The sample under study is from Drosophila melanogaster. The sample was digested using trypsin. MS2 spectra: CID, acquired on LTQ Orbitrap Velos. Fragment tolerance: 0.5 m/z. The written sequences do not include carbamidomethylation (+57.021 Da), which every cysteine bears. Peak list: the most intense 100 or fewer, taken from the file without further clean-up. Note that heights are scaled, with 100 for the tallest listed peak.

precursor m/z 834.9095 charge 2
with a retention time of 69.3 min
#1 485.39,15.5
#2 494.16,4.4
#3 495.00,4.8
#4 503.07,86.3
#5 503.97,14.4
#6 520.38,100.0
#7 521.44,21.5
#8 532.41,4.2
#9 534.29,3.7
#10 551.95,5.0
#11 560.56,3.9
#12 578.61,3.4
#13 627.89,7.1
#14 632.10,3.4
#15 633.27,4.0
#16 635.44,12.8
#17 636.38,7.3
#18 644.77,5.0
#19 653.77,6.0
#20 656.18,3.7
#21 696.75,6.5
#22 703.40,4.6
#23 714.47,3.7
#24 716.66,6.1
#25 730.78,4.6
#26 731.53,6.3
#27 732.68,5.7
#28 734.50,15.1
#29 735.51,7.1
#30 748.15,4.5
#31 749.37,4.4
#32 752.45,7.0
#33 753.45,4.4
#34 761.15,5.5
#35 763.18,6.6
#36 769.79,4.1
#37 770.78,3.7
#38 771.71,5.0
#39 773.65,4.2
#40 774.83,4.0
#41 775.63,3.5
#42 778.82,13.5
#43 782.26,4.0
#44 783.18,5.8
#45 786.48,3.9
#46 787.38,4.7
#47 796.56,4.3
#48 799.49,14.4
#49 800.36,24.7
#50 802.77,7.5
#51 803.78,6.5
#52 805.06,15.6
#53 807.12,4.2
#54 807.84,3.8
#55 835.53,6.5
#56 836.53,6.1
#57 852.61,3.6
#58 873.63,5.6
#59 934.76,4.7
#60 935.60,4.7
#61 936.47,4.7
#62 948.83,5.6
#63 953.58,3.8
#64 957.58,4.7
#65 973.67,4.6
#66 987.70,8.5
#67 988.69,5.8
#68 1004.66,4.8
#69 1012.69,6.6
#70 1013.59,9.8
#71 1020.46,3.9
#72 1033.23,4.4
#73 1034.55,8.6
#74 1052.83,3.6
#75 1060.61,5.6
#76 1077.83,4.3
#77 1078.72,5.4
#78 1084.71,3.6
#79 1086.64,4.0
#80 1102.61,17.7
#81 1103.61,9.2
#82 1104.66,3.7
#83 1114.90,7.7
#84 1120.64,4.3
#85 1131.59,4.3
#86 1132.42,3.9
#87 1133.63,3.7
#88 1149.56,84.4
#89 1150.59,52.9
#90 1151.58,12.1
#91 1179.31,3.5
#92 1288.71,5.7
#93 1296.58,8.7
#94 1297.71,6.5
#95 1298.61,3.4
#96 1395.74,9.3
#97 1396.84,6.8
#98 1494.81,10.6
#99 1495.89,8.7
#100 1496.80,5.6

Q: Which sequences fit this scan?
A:
1. (ac)-AYSWDNRVDFVVR: secure

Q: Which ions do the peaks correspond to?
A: [(520.38, "y4+"), (635.44, "y5+"), (734.50, "y6+"), (1004.66, "y8+"), (503.07, "y8++"), (778.82, "y12++"), (935.60, "b7+"), (1034.55, "b8+"), (1149.56, "b9+"), (1296.58, "b10+"), (1395.74, "b11+"), (1494.81, "b12+"), (987.70, "y8-NH3+"), (1102.61, "y9-NH3+"), (1288.71, "y10-NH3+"), (1131.59, "b9-H2O+"), (521.44, "y4+ isotope"), (735.51, "y6+ isotope"), (988.69, "y8-NH3+ isotope"), (1103.61, "y9-NH3+ isotope"), (1132.42, "b9-H2O+ isotope"), (1150.59, "b9+ isotope"), (1297.71, "b10+ isotope"), (1396.84, "b11+ isotope"), (1495.89, "b12+ isotope")]